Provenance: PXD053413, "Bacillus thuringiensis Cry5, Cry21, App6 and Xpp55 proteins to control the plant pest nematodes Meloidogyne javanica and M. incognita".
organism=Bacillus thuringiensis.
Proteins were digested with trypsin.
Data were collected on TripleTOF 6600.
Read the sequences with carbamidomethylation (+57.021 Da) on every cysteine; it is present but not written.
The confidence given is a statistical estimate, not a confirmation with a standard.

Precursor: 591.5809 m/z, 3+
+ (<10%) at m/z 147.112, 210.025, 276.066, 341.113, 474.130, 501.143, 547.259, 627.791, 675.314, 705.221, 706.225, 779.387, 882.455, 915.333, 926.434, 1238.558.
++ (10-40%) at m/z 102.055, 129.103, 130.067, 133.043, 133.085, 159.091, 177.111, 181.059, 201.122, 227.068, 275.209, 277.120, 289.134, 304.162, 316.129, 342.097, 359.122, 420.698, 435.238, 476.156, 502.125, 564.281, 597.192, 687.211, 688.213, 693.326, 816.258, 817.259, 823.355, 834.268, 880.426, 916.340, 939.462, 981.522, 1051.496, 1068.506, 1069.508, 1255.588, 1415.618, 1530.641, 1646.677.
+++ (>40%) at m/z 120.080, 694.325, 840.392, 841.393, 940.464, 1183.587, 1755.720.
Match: QDDCWEVFEECKK
Match confidence: 99%
Chemical formula: C75H109N19O27S2 | Calculated mass: 1771.7182 Da | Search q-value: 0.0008 | Neutral mass: 1771.721 Da | Stretches of unproven order: Q1-D3
Peak identities:
ion	m/z
imm(E)	102.055
imm(F)	120.080
y1-18	129.103
imm(C(cam))	133.043
y1	147.112
imm(W)	159.091
b2-17	227.068
y2	275.209
internal DC	276.066
internal FE	277.120
internal CK	289.134
internal WE	316.129
b3-18	341.113
b3-17	342.097
b3	359.122
y6(2+)	420.698
y3	435.238
internal CWE	476.156
b4-18	501.143
b4-17	502.125
y4-17	547.259
y4	564.281
y9(2+)	627.791
y5-18	675.314
b5-18	687.211
b5-17	688.213
y5	693.326
b5	705.221
b6-18	816.258
b6-17	817.259
y6-17	823.355
b6	834.268
y6	840.392
b7-18	915.333
b7-18 M+1	916.340
y7	939.462
y8-17	1051.496
y8	1068.506